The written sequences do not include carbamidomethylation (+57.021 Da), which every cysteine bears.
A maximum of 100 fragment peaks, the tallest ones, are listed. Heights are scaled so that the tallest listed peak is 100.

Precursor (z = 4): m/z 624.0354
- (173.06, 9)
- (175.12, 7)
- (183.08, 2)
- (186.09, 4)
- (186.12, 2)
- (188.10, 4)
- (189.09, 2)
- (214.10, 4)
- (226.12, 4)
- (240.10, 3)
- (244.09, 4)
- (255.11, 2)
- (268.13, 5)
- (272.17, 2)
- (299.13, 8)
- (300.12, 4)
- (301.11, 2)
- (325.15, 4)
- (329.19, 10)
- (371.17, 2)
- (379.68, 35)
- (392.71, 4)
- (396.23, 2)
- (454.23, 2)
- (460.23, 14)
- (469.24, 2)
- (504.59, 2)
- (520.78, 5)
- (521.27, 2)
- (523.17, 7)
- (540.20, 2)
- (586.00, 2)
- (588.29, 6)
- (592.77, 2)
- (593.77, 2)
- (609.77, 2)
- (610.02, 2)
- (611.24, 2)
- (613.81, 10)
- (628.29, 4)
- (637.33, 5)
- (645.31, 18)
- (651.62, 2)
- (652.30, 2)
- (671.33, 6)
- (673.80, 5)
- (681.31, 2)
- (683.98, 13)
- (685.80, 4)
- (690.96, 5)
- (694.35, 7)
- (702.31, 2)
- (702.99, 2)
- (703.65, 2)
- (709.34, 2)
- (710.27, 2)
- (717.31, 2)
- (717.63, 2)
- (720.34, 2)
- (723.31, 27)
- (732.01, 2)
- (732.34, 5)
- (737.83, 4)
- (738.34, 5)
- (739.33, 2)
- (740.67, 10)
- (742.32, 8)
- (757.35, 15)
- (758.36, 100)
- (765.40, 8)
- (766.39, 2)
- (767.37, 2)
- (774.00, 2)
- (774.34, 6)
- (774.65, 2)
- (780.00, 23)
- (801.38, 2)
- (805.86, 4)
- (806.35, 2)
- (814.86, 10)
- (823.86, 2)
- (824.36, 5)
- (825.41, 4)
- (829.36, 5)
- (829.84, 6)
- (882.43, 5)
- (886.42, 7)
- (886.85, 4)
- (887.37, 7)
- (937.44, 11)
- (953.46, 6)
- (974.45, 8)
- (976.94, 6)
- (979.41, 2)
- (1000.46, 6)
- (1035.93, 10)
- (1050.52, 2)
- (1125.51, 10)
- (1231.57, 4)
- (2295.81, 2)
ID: GDAGPAGPKGEP[Oxidation]GSP[Oxidation]GENGAP[Oxidation]GQMGPR [long shot]
Interpreted peaks:
* 758.36 = y7
* 379.68 = y7++
* 645.31 = y6
* 460.23 = y4
* 937.44 = b11
* 329.19 = y3
* 1125.51 = y24++
* 173.06 = b2
* 299.13 = int(P[Oxidation]GQ)
* 886.42 = y9
* 175.12 = y1
* 1000.46 = y10
* 588.29 = y5
* 673.80 = b16-H2O++
* 244.09 = b3
* 226.12 = int(AGP)
* 300.12 = int(GEP[Oxidation])
* 186.09 = int(GQ)
* 628.29 = y6-NH3
* 301.11 = b4
* 186.12 = int(KG)
* 371.17 = y7-NH3++
* 609.77 = y26++++
* 823.86 = b19-H2O++
* 593.77 = y12++
* 272.17 = y2

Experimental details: Sample origin: Homo sapiens. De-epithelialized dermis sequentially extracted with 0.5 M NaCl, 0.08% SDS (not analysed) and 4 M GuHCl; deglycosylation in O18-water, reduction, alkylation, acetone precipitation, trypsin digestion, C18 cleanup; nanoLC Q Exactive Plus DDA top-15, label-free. Sample details: material: dermis (de-epithelialized skin); extract: 4 M guanidine hydrochloride (integral ECM fraction). The proteins were cleaved with trypsin.